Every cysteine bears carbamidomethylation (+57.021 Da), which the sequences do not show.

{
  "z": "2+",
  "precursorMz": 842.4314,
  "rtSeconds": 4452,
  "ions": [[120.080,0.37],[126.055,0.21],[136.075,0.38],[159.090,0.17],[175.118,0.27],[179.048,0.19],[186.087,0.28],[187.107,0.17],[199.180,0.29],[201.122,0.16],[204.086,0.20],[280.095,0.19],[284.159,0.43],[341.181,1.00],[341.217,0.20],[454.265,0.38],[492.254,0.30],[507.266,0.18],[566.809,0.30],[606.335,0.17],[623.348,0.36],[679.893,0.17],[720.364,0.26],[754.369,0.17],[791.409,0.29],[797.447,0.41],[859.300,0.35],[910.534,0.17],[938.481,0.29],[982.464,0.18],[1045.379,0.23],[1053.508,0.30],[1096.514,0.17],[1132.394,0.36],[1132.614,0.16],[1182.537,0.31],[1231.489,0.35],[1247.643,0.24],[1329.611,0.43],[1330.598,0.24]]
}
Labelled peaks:
175.118	y1 +R
507.266	y4 +NAF
606.335	y5 +V
791.409	y7 +AN
938.481	y8 +F
1053.508	y9 +D
1329.611	y11 +FE
199.180	a2
120.080	imm F
Best candidate: LIQFEDFANVNAFR
Probability correct: 99%
Elemental formula: C78H114N20O22
Mass error: +3.9 ppm
Explained intensity: 23%
Bond coverage: 7 of 13
Protein match: NADP-dependent malic enzyme (ME1, P48163)
Position in protein: 241-254
Neutral mass: 1682.848 Da

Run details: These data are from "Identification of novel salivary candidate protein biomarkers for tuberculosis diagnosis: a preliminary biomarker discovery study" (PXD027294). Sample species: Homo sapiens. Conditions of this sample: material: saliva. Digestion was done with trypsin. Setup: Q Exactive, HCD.